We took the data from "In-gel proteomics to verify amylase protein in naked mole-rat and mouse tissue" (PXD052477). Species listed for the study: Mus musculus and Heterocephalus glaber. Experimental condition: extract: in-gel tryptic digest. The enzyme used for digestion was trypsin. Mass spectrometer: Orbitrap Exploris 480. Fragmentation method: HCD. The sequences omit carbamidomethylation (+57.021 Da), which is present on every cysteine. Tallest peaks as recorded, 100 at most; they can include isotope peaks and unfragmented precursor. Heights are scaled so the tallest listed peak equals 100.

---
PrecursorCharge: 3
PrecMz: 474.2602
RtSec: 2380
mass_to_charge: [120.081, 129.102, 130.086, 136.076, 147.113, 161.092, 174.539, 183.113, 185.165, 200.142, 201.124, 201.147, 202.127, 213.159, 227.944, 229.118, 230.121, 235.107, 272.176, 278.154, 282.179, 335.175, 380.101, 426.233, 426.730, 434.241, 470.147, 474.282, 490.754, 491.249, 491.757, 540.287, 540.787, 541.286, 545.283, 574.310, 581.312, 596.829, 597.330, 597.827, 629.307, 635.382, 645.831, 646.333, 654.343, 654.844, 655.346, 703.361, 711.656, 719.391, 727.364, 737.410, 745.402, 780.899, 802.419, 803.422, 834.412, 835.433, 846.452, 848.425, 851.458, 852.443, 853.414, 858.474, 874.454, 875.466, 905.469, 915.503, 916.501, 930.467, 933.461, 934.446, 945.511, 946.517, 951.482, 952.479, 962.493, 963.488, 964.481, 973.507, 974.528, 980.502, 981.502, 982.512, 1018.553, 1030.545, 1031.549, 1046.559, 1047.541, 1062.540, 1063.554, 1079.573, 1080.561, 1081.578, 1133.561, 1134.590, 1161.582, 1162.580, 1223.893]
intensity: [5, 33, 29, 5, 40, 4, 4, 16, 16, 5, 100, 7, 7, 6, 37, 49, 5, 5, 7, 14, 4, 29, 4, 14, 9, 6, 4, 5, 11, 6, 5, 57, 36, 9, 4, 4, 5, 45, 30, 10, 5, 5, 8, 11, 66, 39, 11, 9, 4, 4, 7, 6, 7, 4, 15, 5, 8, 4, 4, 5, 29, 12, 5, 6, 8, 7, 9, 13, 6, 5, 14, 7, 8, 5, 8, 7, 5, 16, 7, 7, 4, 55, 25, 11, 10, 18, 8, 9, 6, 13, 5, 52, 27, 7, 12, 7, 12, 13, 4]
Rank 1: IDIVENRFVGMK
Certainty: very strong, 99%
Modifications: none; Molecular formula: C63H105N17O18S; Monoisotopic mass: 1419.7544 Da; Precursor mass error: +3.1 ppm; Intensity explained: 64%; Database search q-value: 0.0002; Neutral mass: 1419.759 Da
Labelled peaks: a2 (201.124), y11++ (654.343), y9++ (540.287), y8 (980.502), y9 (1079.573), b2 (229.118), y10++ (596.829), y1 (147.113), y11++ isotope (654.844), y9++ isotope (540.787), y1-H2O (129.102), y10++ isotope (597.330), y3 (335.175), y7 (851.458), y1-NH3 (130.086), y8 isotope (981.502), IV-CO internal (185.165), y7++ (426.233), y2 (278.154), y9-NH3 (1062.540), y8++ (490.754), y11-NH3++ isotope (646.333), y11++ 2nd isotope (655.346), y8 2nd isotope (982.512), y10++ 2nd isotope (597.827), y7++ isotope (426.730), y9++ 2nd isotope (541.286), y11-NH3++ (645.831), a2 isotope (202.127), y4 (434.241), IV internal (213.159), y6 (737.410), Imm-F (120.081), b2 isotope (230.121), y5 (581.312), y8-H2O (962.493)